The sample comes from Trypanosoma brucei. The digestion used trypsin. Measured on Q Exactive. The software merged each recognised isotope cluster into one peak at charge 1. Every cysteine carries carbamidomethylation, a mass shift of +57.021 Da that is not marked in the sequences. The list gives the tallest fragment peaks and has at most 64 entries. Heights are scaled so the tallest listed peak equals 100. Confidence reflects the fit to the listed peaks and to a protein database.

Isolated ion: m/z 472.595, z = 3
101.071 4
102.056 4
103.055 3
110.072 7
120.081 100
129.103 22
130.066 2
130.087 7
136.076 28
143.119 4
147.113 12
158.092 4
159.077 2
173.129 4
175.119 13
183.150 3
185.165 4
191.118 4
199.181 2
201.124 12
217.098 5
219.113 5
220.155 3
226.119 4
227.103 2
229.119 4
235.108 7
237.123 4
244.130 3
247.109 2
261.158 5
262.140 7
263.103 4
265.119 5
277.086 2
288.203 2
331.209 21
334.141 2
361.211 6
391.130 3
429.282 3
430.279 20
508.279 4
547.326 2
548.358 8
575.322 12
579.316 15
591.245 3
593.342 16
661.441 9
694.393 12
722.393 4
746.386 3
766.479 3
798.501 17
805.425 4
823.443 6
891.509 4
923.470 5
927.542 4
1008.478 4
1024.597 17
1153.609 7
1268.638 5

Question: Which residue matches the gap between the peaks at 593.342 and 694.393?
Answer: Subtraction gives 101.051, which matches the residue mass of threonine (T) (101.048).

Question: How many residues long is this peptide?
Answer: Peptide length = 12 residues.

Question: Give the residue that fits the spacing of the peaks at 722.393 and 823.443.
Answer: The residue mass of threonine (T) is 101.048, which matches the gap of 101.050.

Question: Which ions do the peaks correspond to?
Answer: imm(E) 102.056, imm(F) 120.081, imm(Y) 136.076, y1-NH3 158.092, y1 175.119, internal TY-CO 237.123, internal TY-H2O 247.109, internal TY 265.119, y3 331.209, internal GEF 334.141, y4 430.279, a5 547.326, b5 575.322, y5 593.342, y6 694.393, b6 722.393, b7-H2O 805.425, b7 823.443

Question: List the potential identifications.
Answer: KGEFLFTYVGVR
Confidence: 99%

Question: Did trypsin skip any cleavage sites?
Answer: Cleavage was missed after K1, for a total of 1.

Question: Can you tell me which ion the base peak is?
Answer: The m/z 120.081 peak is imm(F), meaning the immonium ion of phenylalanine.

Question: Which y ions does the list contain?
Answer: y1, y3, y4, y5 and y6.